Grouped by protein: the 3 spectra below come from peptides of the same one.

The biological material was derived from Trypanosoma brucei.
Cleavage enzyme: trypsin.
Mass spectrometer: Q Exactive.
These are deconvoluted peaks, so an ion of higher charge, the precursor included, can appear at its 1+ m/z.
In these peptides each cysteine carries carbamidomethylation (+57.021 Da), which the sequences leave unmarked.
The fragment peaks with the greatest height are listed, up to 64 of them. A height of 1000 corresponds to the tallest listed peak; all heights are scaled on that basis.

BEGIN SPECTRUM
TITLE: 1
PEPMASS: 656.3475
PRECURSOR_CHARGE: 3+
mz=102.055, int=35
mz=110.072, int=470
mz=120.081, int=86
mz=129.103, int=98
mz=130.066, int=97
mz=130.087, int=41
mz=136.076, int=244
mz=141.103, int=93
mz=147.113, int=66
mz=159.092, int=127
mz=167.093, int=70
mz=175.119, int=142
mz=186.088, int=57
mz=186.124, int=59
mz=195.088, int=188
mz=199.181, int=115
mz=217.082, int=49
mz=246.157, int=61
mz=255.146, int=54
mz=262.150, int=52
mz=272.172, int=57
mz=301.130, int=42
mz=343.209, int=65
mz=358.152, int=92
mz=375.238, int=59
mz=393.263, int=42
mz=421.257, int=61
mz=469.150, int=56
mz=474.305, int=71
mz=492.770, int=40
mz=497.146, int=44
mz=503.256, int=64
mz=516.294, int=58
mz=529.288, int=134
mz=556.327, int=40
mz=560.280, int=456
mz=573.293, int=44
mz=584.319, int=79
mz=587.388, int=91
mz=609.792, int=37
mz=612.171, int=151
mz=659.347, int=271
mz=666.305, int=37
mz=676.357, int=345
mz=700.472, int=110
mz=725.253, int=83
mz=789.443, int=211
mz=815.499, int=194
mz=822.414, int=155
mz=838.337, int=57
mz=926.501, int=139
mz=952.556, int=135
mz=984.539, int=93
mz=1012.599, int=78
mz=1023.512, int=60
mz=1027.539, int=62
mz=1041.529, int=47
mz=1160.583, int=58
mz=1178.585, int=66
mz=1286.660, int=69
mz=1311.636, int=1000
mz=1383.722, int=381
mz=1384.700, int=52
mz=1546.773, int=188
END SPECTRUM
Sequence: LIGHYPTSATHLFWAPR
Confidence: 0.99
Interpreted peaks: 175.12 -> y1, 272.17 -> y2, 343.21 -> y3, 529.29 -> y4, 676.36 -> y5, 789.44 -> y6, 926.50 -> y7, 1027.54 -> y8, 1286.66 -> y11, 1383.72 -> y12, 1546.77 -> y13, 421.26 -> b4, 584.32 -> b5, 1041.53 -> b10, 1178.59 -> b11, 255.15 -> y2-NH3, 1023.51 -> b10-H2O, 1160.58 -> b11-H2O, 199.18 -> a2, 393.26 -> a4, 556.33 -> a5, 167.09 -> int. GH-CO, 195.09 -> int. GH, 301.13 -> int. HY, 358.15 -> int. GHY, 110.07 -> H immonium, 120.08 -> F immonium, 136.08 -> Y immonium, 159.09 -> W immonium

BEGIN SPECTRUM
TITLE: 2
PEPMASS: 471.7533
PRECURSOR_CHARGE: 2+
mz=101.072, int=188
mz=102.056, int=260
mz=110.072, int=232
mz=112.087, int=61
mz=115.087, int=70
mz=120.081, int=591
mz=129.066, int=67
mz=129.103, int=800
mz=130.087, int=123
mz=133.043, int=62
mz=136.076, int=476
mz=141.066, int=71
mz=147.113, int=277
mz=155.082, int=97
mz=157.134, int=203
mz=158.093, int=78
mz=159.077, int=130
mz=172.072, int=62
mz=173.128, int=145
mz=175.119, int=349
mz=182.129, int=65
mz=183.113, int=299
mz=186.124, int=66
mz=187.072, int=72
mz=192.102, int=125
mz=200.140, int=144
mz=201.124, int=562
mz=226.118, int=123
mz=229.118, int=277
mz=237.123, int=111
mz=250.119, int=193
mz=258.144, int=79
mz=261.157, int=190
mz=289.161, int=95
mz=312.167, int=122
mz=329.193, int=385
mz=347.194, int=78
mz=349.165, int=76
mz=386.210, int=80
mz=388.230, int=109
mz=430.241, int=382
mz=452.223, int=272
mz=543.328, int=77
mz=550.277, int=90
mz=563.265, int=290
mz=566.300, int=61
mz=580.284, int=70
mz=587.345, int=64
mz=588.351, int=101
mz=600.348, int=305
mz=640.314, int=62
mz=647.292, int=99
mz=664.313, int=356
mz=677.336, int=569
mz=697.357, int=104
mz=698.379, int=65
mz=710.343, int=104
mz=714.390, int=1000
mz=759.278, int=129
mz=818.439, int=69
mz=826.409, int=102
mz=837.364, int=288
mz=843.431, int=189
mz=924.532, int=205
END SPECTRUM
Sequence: VENGLTPGR
Confidence: 0.99
Interpreted peaks: 175.12 -> y1, 329.19 -> y3, 430.24 -> y4, 543.33 -> y5, 600.35 -> y6, 714.39 -> y7, 843.43 -> y8, 229.12 -> b2, 158.09 -> y1-NH3, 312.17 -> y3-NH3, 697.36 -> y7-NH3, 826.41 -> y8-NH3, 201.12 -> a2, 102.06 -> E immonium, 112.09 -> R-NH3 immonium

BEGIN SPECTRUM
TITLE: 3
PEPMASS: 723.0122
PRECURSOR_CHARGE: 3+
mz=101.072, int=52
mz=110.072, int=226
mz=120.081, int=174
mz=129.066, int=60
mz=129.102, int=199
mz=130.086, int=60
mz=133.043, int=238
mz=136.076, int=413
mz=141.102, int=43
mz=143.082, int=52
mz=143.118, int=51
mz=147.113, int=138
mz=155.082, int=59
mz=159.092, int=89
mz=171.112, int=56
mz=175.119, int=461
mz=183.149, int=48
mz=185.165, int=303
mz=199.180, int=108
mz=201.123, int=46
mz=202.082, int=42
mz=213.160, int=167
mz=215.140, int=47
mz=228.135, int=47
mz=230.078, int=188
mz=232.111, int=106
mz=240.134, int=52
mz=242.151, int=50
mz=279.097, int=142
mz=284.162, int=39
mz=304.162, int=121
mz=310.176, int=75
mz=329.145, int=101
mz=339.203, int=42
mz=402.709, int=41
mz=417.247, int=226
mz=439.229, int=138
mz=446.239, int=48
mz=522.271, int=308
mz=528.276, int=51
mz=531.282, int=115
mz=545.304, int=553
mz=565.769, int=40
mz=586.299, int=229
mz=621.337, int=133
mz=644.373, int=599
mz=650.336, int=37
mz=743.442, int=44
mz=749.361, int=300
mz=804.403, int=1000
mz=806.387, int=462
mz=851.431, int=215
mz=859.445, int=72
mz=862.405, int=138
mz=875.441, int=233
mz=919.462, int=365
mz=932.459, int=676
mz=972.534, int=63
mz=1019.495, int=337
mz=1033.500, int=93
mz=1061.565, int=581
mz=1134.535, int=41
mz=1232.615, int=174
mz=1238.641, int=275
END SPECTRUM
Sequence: STLHFYGINDSGACVQLER
Confidence: 0.99
Interpreted peaks: 175.12 -> y1, 304.16 -> y2, 417.25 -> y3, 545.30 -> y4, 644.37 -> y5, 804.40 -> y6, 402.71 -> y6 2+, 875.44 -> y7, 932.46 -> y8, 1019.50 -> y9, 1134.54 -> y10, 439.23 -> b4, 586.30 -> b5, 749.36 -> b6, 806.39 -> b7, 919.46 -> b8, 1033.50 -> b9, 528.28 -> y4-NH3, 284.16 -> b3-H2O, 565.77 -> b10-H2O 2+, 129.07 -> int. GA, 143.12 -> int. GI-CO, 171.11 -> int. GI, 202.08 -> int. ND-CO, 215.14 -> int. TL, 228.14 -> int. IN, 230.08 -> int. ND, 242.15 -> int. QL, 101.07 -> Q immonium, 110.07 -> H immonium, 120.08 -> F immonium, 133.04 -> C(cam) immonium, 136.08 -> Y immonium

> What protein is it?
Translation initiation factor, putative (Tb05.26K5.1010, Q57ZT3).

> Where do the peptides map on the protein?
VENGLTPGR (431-439), LIGHYPTSATHLFWAPR (479-495), STLHFYGINDSGACVQLER (507-525).

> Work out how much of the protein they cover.
45 of the 696 residues, or 6%.